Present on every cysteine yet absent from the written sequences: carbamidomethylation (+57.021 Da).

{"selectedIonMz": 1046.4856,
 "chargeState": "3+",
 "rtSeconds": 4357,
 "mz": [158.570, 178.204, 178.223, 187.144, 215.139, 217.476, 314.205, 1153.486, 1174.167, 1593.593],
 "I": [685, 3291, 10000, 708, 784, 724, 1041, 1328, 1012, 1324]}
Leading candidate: TIVITK(gg)TTPQSEMGGYYCNVCDCVVK
Estimated probability: 60%
Marked peaks:
  187.14 a2
  215.14 b2
  314.21 b3
  1153.49 y9

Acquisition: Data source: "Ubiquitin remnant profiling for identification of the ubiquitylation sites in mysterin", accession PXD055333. The sample originates from Homo sapiens. Sample conditions: strain: HEK293T; material: cells; genotype: mysterin ATPase mutant (K2426A/K2775A) overexpression; extract: K-ε-GG ubiquitin remnant peptide enrichment. The proteins were cleaved with trypsin. Fragment spectra were generated by HCD and measured on Orbitrap Fusion Lumos.